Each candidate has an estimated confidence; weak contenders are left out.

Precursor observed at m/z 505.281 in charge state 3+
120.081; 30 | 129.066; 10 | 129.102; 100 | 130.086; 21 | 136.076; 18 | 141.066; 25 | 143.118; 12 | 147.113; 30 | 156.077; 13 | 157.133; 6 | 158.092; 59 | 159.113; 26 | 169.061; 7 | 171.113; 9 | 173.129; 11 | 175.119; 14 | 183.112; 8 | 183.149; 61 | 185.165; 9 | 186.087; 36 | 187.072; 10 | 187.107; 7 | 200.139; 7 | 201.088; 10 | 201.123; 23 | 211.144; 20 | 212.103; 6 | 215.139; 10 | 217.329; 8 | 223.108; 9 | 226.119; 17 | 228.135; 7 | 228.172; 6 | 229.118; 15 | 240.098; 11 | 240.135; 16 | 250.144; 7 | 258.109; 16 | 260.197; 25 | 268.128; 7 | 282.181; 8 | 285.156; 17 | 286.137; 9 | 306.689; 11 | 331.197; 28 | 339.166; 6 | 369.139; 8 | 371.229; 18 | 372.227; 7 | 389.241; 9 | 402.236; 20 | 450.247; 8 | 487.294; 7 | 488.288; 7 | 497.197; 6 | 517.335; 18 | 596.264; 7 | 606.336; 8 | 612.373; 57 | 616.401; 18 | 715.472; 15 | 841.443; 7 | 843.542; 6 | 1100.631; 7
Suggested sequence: NAVEGAEQVVKEIK [99%]
Modified residues: none; Chemical formula: C65H112N18O23; Calculated monoisotopic mass: 1512.8148 Da; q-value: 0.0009; Neutral mass: 1512.821 Da
Interpreted peaks: 129.102 = y1-H2O, 130.086 = y1-NH3, 147.113 = y1, 158.092 = a2, 169.061 = b2-NH3, 186.087 = b2, 240.098 = internal-EGA-H2O, 258.109 = internal-EGA, 260.197 = y2, 268.128 = b3-NH3, 285.156 = b3, 286.137 = internal-VEG, 371.229 = y3-H2O, 389.241 = y3, 517.335 = y4, 606.336 = y11-H2O++, 616.401 = y5, 715.472 = y6, 1100.631 = y10

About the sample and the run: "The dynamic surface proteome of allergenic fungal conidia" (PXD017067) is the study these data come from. The sample: organism: Alternaria alternata; material: resting conidia. The digesting enzyme was trypsin. Acquisition instrument: Q Exactive.